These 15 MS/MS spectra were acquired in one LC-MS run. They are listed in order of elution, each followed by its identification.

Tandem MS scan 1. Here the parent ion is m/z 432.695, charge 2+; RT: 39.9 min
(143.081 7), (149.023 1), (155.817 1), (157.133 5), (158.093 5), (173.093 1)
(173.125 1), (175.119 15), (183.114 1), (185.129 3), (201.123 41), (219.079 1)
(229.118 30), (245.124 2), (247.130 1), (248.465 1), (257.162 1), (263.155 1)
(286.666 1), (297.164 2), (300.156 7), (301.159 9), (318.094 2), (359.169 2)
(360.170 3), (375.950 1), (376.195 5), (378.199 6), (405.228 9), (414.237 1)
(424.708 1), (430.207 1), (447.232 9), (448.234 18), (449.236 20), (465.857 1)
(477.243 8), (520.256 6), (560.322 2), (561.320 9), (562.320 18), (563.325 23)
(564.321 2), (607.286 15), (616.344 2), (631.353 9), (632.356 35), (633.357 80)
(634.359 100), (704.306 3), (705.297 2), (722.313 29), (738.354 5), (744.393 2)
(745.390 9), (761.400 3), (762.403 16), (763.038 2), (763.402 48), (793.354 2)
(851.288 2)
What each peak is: 175.119: y1 +R, 405.228: y3 +MV, 520.256: y4 +D, 607.286: y5 +S, 722.313: y6 +D, 793.354: y7 +A, 143.081: b2 +AA, 158.093: y1-NH3, 257.162: y2-NH3, 704.306: y6-H2O
Top candidate: AADSDMVR (90%)
Bonds covered: 6 of 7 | Precursor neutral mass: 863.375 Da

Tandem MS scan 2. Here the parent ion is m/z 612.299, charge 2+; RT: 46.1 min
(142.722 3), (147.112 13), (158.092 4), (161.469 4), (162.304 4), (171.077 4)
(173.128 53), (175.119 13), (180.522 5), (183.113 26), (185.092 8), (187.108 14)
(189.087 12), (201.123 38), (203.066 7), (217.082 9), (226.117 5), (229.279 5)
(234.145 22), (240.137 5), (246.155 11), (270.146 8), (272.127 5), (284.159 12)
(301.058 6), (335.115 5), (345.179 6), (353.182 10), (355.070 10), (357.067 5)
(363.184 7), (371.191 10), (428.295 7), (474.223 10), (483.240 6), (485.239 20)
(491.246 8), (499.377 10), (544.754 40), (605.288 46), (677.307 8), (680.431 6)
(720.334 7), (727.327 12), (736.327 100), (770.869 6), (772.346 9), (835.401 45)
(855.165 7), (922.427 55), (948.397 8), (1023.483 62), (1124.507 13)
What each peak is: 147.112: y1 +K, 234.145: y2 +S, 363.184: y3 +E, 491.246: y4 +Q, 605.288: y5 +N, 736.327: y6 +M, 835.401: y7 +V, 922.427: y8 +S, 1023.483: y9 +T, 201.123: b2 +VT, 345.179: y3-H2O, 474.223: y4-NH3, 183.113: b2-H2O, 284.159: b3-H2O, 371.191: b4-H2O, 173.128: a2, 171.077: internal TS-H2O, 187.108: internal SV, 189.087: internal TS, 217.082: internal ES
Top candidate: VTTSVMNQESK (99%)
Bonds covered: 9 of 10 | Precursor neutral mass: 1222.583 Da

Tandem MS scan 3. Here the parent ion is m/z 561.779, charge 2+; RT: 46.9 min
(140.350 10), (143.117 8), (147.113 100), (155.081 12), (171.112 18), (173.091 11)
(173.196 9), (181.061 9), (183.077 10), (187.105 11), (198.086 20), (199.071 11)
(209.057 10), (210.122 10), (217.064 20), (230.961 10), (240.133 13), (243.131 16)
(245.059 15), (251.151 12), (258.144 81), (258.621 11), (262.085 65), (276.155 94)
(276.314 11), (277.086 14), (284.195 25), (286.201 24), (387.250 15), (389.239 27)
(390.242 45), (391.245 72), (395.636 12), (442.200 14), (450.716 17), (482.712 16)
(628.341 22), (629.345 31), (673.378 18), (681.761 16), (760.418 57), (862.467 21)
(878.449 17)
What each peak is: 147.113: y1 +K, 276.155: y2 +E, 389.239: y3 +I, 760.418: y7, 262.085: b2 +M[+15.9949]N, 258.144: y2-H2O, 198.086: b2-CH4SO, 245.059: b2-NH3, 243.131: internal IE
Top candidate: M[+15.9949]NTSGNLIEK (99%)
Bonds covered: 5 of 9 | Precursor neutral mass: 1121.543 Da

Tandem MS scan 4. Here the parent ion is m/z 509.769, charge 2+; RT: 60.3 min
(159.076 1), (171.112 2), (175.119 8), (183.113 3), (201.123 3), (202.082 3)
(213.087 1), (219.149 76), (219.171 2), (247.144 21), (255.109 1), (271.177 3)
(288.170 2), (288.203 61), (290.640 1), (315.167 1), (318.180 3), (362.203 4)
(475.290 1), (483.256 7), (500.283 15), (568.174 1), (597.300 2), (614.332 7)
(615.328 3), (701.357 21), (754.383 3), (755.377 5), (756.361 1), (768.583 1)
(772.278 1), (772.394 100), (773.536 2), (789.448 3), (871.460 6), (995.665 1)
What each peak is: 175.119: y1 +R, 288.203: y2 +I, 500.283: y4 +PD, 701.357: y6 +SN, 772.394: y7 +A, 871.460: y8 +V, 247.144: b2 +FV, 318.180: b3 +A, 271.177: y2-NH3, 483.256: y4-NH3, 597.300: y5-NH3, 754.383: y7-H2O, 219.149: a2, 159.076: internal AS, 171.112: internal VA, 202.082: internal SN, 213.087: internal PD
Top candidate: FVASNPDIR (99%)
Bonds covered: 6 of 8 | Precursor neutral mass: 1017.523 Da

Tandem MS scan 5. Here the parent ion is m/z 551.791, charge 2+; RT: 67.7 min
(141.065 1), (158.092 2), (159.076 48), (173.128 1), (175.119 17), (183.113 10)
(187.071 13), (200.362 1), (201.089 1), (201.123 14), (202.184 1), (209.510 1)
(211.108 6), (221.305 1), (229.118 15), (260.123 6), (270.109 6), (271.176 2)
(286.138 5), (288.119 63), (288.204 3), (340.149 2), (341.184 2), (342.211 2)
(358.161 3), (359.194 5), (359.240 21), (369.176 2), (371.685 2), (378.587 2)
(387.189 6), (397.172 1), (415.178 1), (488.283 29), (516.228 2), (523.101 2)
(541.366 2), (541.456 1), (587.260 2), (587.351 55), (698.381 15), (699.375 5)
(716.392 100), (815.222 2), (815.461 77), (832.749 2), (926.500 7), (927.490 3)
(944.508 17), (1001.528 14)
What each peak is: 175.119: y1 +R, 288.204: y2 +I, 359.240: y3 +A, 488.283: y4 +E, 587.351: y5 +V, 716.392: y6 +E, 815.461: y7 +V, 944.508: y8 +E, 1001.528: y9 +G, 159.076: b2 +TG, 288.119: b3 +E, 387.189: b4 +V, 516.228: b5 +E, 158.092: y1-NH3, 271.176: y2-NH3, 342.211: y3-NH3, 698.381: y6-H2O, 699.375: y6-NH3, 926.500: y8-H2O, 141.065: b2-H2O, 270.109: b3-H2O, 369.176: b4-H2O, 260.123: a3, 359.194: a4, 187.071: internal GE, 201.089: internal EA, 201.123: internal EV-CO, 211.108: internal EV-H2O, 229.118: internal EV, 286.138: internal GEV, 340.149: internal EVE-H2O, 358.161: internal EVE
Top candidate: TGEVEVEAIR (99%)
Bonds covered: 9 of 9 | Precursor neutral mass: 1101.567 Da

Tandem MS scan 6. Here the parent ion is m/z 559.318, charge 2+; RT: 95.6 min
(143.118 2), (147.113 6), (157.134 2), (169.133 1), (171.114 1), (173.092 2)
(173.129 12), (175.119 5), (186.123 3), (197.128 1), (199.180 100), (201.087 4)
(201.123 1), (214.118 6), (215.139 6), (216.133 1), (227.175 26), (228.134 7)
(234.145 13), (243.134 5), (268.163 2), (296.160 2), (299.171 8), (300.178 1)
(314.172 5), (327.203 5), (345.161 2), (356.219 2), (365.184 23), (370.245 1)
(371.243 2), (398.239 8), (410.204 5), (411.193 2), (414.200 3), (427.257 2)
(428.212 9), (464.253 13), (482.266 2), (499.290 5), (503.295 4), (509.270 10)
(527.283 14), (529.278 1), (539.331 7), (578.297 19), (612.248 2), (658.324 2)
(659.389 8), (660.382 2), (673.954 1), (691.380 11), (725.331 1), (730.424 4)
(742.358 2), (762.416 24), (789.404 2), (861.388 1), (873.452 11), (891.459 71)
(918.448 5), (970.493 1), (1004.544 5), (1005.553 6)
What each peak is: 147.113: y1 +K, 234.145: y2 +S, 365.184: y3 +M, 464.253: y4 +V, 578.297: y5 +N, 691.380: y6 +I, 762.416: y7 +A, 891.459: y8 +E, 1004.544: y9 +I, 227.175: b2 +LI, 356.219: b3 +E, 427.257: b4 +A, 216.133: y2-H2O, 873.452: y8-H2O, 199.180: a2, 173.092: internal EA-CO, 186.123: internal NV-CO, 201.087: internal EA, 214.118: internal NV, 215.139: internal IE-CO, 228.134: internal IN, 243.134: internal IE, 296.160: internal IEA-H2O, 299.171: internal AIN, 314.172: internal IEA, 327.203: internal INV, 345.161: internal NVM, 398.239: internal AINV, 428.212: internal EAIN, 1005.553: y9 isotope
Top candidate: LIEAINVMSK (99%)
Bonds covered: 9 of 9 | Precursor neutral mass: 1116.621 Da

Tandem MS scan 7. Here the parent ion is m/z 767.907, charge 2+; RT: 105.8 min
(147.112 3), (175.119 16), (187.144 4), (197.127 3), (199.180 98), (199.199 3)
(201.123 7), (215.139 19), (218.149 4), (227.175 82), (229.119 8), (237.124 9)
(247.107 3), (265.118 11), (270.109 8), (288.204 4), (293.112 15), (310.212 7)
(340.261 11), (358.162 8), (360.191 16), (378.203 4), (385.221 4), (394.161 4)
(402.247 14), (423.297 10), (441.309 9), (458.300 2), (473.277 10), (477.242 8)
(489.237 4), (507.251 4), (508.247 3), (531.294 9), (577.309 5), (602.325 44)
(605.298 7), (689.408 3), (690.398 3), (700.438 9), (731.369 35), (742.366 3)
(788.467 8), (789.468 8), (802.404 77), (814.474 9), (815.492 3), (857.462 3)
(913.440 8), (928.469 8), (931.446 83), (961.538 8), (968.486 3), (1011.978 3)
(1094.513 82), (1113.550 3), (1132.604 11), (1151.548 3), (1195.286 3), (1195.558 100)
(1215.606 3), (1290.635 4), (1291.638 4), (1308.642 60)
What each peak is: 175.119: y1 +R, 288.204: y2 +I, 402.247: y3 +N, 531.294: y4 +E, 602.325: y5 +A, 731.369: y6 +E, 802.404: y7 +A, 931.446: y8 +E, 1094.513: y9 +Y, 1195.558: y10 +T, 1308.642: y11 +L, 227.175: b2 +LI, 340.261: b3 +L, 441.309: b4 +T, 385.221: y3-NH3, 913.440: y8-H2O, 1290.635: y11-H2O, 423.297: b4-H2O, 199.180: a2, 187.144: internal LT-CO, 197.127: internal LT-H2O, 215.139: internal LT, 237.124: internal TY-CO, 247.107: internal TY-H2O, 265.118: internal TY, 293.112: internal YE, 360.191: internal LTY-H2O, 378.203: internal LTY, 394.161: internal TYE, 1291.638: y11-H2O isotope
Top candidate: LILTYEAEAENIR (99%)
Bonds covered: 11 of 12 | Precursor neutral mass: 1533.799 Da
Probably mixed in: LDEIDRVSGQTQFNGVNVLAK, 3+, precursor 768.41. Ions: 147.112: y1, 218.149: y2, 229.119: b2, 358.162: b3, 700.438: y7, 814.474: y8, 928.469: b8, 1113.550: b10

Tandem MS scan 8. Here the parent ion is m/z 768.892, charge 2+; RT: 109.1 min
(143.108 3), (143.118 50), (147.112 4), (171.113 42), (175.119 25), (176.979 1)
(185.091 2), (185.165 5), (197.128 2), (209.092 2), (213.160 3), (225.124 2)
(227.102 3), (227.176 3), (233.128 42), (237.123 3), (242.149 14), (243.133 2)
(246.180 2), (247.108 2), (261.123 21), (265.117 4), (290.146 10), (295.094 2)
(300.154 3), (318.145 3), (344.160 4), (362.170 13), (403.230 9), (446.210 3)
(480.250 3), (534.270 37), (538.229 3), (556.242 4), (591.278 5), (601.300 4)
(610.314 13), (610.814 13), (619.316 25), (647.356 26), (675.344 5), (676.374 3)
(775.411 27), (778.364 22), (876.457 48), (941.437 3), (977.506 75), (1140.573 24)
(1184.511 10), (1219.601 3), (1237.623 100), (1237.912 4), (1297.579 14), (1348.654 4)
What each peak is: 175.119: y1 +R, 290.146: y2 +D, 403.230: y3 +I, 534.270: y4 +M, 647.356: y5 +I, 775.411: y6 +Q, 876.457: y7 +T, 977.506: y8 +T, 1140.573: y9 +Y, 1237.623: y10 +P, 619.316: y10++, 171.113: b2 +GL, 300.154: b3 +E, 480.250: y8-H2O++, 610.314: y10-H2O++, 1348.654: y11-H2O, 143.118: a2, 209.092: internal EP-H2O, 225.124: internal LE-H2O, 227.102: internal EP, 233.128: internal PY-CO, 237.123: internal YT-CO, 242.149: internal QI, 243.133: internal LE, 247.108: internal YT-H2O, 261.123: internal PY, 265.117: internal YT, 344.160: internal PYT-H2O, 362.170: internal PYT, 591.278: internal PYTTQ, 610.814: y10-H2O++ isotope
Top candidate: GLEPYTTQIMIDR (99%)
Bonds covered: 11 of 12 | Precursor neutral mass: 1535.769 Da

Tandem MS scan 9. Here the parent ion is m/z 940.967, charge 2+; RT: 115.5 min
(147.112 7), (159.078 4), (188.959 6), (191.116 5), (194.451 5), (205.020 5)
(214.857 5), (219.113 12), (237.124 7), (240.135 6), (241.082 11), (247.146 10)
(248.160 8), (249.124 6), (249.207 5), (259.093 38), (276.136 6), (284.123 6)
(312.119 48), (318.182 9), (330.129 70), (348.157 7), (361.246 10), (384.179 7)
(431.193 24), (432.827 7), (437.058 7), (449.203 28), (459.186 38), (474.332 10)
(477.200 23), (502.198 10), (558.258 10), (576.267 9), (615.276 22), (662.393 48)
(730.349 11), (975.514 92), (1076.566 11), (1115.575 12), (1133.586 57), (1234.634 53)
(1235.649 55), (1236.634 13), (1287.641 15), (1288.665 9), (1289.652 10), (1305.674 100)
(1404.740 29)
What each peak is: 147.112: y1 +K, 248.160: y2 +T, 361.246: y3 +L, 474.332: y4 +I, 662.393: y6 +GM, 975.514: y9 +PTD, 1076.566: y10 +T, 1133.586: y11 +G, 1234.634: y12 +T, 1305.674: y13 +A, 1404.740: y14 +V, 259.093: b2 +EE, 330.129: b3 +A, 477.200: b4 +F, 576.267: b5 +V, 1115.575: y11-H2O, 241.082: b2-H2O, 312.119: b3-H2O, 459.186: b4-H2O, 558.258: b5-H2O, 730.349: b7-H2O, 449.203: a4, 159.078: internal TG, 191.116: internal AF-CO, 219.113: internal AF, 247.146: internal FV, 318.182: internal AFV, 348.157: internal EAF, 502.198: internal PTDGM
Top candidate: EEAFVATGTPTDGMILTK (99%)
Bonds covered: 13 of 17 | Precursor neutral mass: 1879.919 Da

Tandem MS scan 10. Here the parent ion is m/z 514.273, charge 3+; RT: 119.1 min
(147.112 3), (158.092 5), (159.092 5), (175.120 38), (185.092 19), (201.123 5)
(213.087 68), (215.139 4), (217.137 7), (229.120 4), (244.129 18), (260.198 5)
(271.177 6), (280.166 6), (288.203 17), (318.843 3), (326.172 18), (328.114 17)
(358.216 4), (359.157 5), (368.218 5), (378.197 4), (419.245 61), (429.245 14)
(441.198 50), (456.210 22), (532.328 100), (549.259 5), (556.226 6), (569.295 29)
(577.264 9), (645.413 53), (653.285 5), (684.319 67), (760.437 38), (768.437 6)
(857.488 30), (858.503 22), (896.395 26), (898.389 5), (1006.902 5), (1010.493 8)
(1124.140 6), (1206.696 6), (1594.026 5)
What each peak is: 175.120: y1 +R, 288.203: y2 +L, 419.245: y3 +M, 532.328: y4 +L, 645.413: y5 +L, 760.437: y6 +D, 857.488: y7 +P, 429.245: y7++, 244.129: b2 +KD, 456.210: b4 +PD, 569.295: b5 +L, 684.319: b6 +D, 896.395: b8 +PD, 158.092: y1-NH3, 271.177: y2-NH3, 185.092: internal DP-CO, 201.123: internal DL-CO, 213.087: internal DP, 229.120: internal DL, 326.172: internal PDL, 328.114: internal DPD, 358.216: internal LLM, 441.198: internal DPDL
Top candidate: KDPDLDPDLLMLR (99%)
Bonds covered: 10 of 12 | Precursor neutral mass: 1539.797 Da

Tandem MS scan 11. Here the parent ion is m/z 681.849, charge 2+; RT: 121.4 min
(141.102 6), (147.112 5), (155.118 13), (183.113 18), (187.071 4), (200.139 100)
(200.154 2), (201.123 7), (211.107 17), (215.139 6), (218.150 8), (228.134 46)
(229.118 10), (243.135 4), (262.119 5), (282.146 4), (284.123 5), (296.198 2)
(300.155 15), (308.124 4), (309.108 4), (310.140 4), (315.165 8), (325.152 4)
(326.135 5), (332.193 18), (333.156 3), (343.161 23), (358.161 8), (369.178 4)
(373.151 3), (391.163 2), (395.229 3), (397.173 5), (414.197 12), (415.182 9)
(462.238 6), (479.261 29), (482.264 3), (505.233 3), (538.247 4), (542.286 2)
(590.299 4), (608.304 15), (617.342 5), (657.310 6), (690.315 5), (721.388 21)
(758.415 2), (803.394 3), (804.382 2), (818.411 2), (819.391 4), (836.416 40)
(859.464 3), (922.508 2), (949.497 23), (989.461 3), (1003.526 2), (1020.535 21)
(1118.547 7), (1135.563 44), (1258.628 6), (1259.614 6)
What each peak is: 147.112: y1 +K, 218.150: y2 +A, 332.193: y3 +N, 479.261: y4 +F, 608.304: y5 +E, 721.388: y6 +L, 836.416: y7 +D, 949.497: y8 +L, 1020.535: y9 +A, 1135.563: y10 +D, 228.134: b2 +NL, 343.161: b3 +D, 414.197: b4 +A, 201.123: y2-NH3, 462.238: y4-NH3, 590.299: y5-H2O, 818.411: y7-H2O, 819.391: y7-NH3, 211.107: b2-NH3, 325.152: b3-H2O, 326.135: b3-NH3, 397.173: b4-NH3, 200.139: a2, 315.165: a3, 187.071: internal DA, 215.139: internal LE-CO, 229.118: internal LD, 243.135: internal LE, 262.119: internal FN, 300.155: internal LDA, 333.156: internal FNA, 358.161: internal DLE, 373.151: internal EFN-H2O, 391.163: internal EFN, 415.182: internal DALD, 505.233: internal DLEF
Top candidate: NLDALDLEFNAK (99%)
Bonds covered: 10 of 11 | Precursor neutral mass: 1361.683 Da

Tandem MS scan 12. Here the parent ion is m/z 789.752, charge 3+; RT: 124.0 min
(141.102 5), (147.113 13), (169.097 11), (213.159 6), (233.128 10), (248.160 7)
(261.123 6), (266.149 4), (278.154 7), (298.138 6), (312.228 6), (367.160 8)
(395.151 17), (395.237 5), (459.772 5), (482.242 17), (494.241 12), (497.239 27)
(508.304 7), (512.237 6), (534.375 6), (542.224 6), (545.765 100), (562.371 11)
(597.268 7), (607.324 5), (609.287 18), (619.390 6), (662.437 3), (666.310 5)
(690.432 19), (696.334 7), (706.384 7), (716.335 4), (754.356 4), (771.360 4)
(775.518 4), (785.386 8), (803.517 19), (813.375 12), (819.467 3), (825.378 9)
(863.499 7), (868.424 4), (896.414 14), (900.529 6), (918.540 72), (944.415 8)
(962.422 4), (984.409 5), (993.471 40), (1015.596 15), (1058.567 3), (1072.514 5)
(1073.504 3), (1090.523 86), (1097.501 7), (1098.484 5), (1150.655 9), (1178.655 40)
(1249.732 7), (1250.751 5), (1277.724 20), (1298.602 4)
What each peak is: 147.113: y1 +K, 278.154: y2 +M, 482.242: y4 +GF, 597.268: y5 +D, 696.334: y6 +V, 825.378: y7 +E, 896.414: y8 +A, 993.471: y9 +P, 497.239: y9++, 1090.523: y10 +P, 545.765: y10++, 213.159: b2 +VL, 312.228: b3 +V, 562.371: b5 +LH, 619.390: b6 +G, 690.432: b7 +A, 803.517: b8 +I, 918.540: b9 +D, 459.772: b9++, 1015.596: b10 +P, 508.304: b10++, 1178.655: b11 +Y, 1277.724: b12 +V, 261.123: y2-NH3, 1072.514: y10-H2O, 1073.504: y10-NH3, 900.529: b9-H2O, 534.375: a5, 662.437: a7, 775.518: a8, 1150.655: a11, 1249.732: a12, 141.102: internal PA-CO, 169.097: internal PA, 266.149: internal PPA, 298.138: internal PAE, 512.237: internal PAEVD, 609.287: internal PPAEVD
Top candidate: VLVLHGAIDPYVPPAEVDGFMK (99%)
Bonds covered: 18 of 21 | Precursor neutral mass: 2366.234 Da

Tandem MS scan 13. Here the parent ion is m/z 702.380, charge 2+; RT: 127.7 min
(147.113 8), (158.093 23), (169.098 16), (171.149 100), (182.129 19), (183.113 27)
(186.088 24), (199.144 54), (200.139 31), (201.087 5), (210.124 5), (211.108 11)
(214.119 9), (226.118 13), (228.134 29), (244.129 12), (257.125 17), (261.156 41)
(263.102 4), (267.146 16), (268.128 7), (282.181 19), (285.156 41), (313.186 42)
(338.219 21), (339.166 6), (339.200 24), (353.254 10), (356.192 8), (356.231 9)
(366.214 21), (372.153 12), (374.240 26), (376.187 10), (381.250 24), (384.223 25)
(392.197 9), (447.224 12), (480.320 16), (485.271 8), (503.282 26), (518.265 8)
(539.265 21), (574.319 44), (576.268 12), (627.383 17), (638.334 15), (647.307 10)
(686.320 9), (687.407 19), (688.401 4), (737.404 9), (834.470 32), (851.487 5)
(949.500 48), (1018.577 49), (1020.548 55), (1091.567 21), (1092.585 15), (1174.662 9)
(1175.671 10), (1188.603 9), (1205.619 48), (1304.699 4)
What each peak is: 147.113: y1 +K, 261.156: y2 +N, 374.240: y3 +L, 503.282: y4 +E, 574.319: y5 +A, 687.407: y6 +L, 834.470: y7 +F, 949.500: y8 +D, 1020.548: y9 +A, 1091.567: y10 +A, 1205.619: y11 +N, 1304.699: y12 +V, 199.144: b2 +VV, 313.186: b3 +N, 384.223: b4 +A, 244.129: y2-NH3, 356.231: y3-H2O, 485.271: y4-H2O, 1188.603: y11-NH3, 366.214: b4-H2O, 171.149: a2, 158.093: internal NA-CO, 186.088: internal NA, 201.087: internal AE, 214.119: internal VN, 257.125: internal NAA, 263.102: internal DF, 356.192: internal VNAA, 372.153: internal NAAD, 376.187: internal DFL, 447.224: internal ADFL
Top candidate: VVNAADFLAELNK (99%)
Bonds covered: 12 of 12 | Precursor neutral mass: 1402.745 Da
Probably mixed in: QVGVPALVVFMNK, 2+, precursor 701.40. Ions: 228.134: b2, 285.156: b3, 392.197: y3, 539.265: y4, 638.334: y5, 737.404: y6, 1018.577: y9, 1174.662: y11

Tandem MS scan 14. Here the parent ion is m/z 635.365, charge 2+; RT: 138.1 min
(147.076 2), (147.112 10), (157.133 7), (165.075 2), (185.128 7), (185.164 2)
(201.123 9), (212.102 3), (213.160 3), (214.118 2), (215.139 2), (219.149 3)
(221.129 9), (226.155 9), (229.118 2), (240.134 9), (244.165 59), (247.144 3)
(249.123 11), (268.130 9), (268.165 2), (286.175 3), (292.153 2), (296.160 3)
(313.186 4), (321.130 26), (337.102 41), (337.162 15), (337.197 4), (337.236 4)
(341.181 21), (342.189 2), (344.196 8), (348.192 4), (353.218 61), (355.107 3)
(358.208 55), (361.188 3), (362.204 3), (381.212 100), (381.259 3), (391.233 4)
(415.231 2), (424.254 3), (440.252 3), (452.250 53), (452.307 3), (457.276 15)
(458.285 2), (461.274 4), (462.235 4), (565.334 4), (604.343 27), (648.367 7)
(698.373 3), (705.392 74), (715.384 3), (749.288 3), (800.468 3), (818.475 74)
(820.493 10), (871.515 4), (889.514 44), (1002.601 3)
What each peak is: 147.112: y1 +K, 244.165: y2 +P, 358.208: y3 +N, 457.276: y4 +V, 604.343: y5 +F, 705.392: y6 +T, 818.475: y7 +L, 889.514: y8 +A, 1002.601: y9 +L, 268.130: b3 +[-17.0265]-QGV, 381.212: b4 +L, 452.250: b5 +A, 565.334: b6 +L, 226.155: y2-H2O, 341.181: y3-NH3, 440.252: y4-NH3, 344.196: y6-H2O++, 800.468: y7-H2O, 648.367: b7-H2O, 240.134: a3, 353.218: a4, 424.254: a5, 157.133: internal LA-CO, 185.128: internal LA, 185.164: internal VL-CO, 212.102: internal NP, 213.160: internal VL, 214.118: internal VN, 215.139: internal LT, 219.149: internal FV-CO, 221.129: internal TF-CO, 247.144: internal FV, 249.123: internal TF, 268.165: internal ALT-H2O, 286.175: internal ALT, 348.192: internal TFV, 361.188: internal FVN, 362.204: internal LTF, 461.274: internal LTFV, 462.235: internal TFVN
Top candidate: [-17.0265]-QGVLALTFVNPK (99%)
Bonds covered: 9 of 11 | Precursor neutral mass: 1268.715 Da

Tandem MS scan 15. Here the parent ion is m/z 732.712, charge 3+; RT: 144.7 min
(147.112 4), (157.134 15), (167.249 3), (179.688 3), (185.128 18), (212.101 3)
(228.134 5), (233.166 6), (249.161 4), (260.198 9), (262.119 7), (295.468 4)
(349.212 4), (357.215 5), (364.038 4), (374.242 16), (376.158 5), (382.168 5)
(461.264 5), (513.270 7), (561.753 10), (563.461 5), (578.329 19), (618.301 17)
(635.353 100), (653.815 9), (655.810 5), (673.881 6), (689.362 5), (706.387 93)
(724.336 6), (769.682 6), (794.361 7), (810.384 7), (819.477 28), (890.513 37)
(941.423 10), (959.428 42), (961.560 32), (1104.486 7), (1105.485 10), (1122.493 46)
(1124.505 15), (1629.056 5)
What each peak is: 147.112: y1 +K, 260.198: y2 +L, 374.242: y3 +N, 578.329: y5 +GF, 635.353: y6 +G, 706.387: y7 +A, 819.477: y8 +L, 890.513: y9 +A, 961.560: y10 +A, 185.128: b2 +LA, 513.270: b5 +VDN, 959.428: b9, 1122.493: b10 +Y, 357.215: y3-NH3, 689.362: y7-NH3, 724.336: b7-NH3, 810.384: b8-H2O, 941.423: b9-H2O, 1104.486: b10-H2O, 1105.485: b10-NH3, 157.134: a2, 212.101: internal NP, 228.134: internal NL, 262.119: internal FN
Top candidate: LAVDNPMSMYIAALAGGFNLK (99%)
Bonds covered: 13 of 20 | Precursor neutral mass: 2195.114 Da

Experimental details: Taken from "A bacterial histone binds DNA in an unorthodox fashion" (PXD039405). Recorded for this sample: organism: Bdellovibrio bacteriovorus; material: cells; extract: whole cell extract; method: Q Exactive, HCD, 120 min gradient. Protease used: trypsin. The experiment used HCD for fragmentation.